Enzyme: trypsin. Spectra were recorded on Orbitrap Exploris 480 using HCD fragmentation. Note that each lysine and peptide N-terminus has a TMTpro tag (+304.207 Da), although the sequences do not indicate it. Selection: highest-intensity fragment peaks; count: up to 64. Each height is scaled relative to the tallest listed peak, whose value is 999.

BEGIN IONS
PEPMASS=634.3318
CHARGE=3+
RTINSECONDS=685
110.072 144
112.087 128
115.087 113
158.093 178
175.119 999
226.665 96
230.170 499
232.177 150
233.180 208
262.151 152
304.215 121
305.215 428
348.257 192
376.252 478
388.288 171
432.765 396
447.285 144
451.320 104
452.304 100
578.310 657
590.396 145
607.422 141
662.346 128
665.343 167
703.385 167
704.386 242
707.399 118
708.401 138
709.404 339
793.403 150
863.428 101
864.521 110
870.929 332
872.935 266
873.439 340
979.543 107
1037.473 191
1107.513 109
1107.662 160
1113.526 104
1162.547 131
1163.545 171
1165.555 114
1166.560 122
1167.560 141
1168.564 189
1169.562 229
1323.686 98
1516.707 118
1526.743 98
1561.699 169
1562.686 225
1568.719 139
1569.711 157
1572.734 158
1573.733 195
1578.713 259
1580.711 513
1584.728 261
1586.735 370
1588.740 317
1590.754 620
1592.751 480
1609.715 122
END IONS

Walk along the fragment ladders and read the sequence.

At charge 3+, a precursor m/z of 634.3318 gives a neutral mass of 1899.974 Da.

y series, reading in from the C-terminus, initial value water plus a proton (19.018):
y1 175.119: +156.101 = R
y2 607.422: +432.303 = K(+304.21)
y4 864.521: +257.099 = a gap consistent with A + W, or E + Q
y5 979.543: +115.022 = D
y? 1323.686: +344.143 = unidentified residues
Delta mass, final y ion to intact peptide (MH+): 577.29 = unidentified residues

Reading from the N-terminal end, the b series starts at a proton (1.007):
b1 376.252: +375.245 = A with the terminal +304.21
b3 578.310: +202.058 = a gap consistent with A + M, or C + V, or D + S
b4 665.343: +87.033 = S
b5 793.403: +128.060 = Q
b7 1037.473: +244.070 = a gap consistent with D + E, or M(+15.99) + P

Given the precursor mass, the b ion at 793.403 and the y ion at 979.543 break bonds that are 129.04 apart: E

The steps fix A{202.058}SQED{257.099}KR, where a mass stands for residues that they leave open.

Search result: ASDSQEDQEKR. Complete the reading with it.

- SD: calculated 202.059, observed 202.058
- QE: calculated 257.101, observed 257.099
Total: 1899.978 Da calculated, 1899.974 Da from the precursor.

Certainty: 99%
Explained peaks:
112.087 → R-17 immonium
158.093 → y1-17
175.119 → y1
304.215 → y2^2+
305.215 → tag ion
348.257 → a1
376.252 → b1
432.765 → y4^2+
578.310 → b3
590.396 → y2-17
607.422 → y2
662.346 → y8^2+
665.343 → b4
793.403 → b5
864.521 → y4
979.543 → y5
1037.473 → b7
1323.686 → y8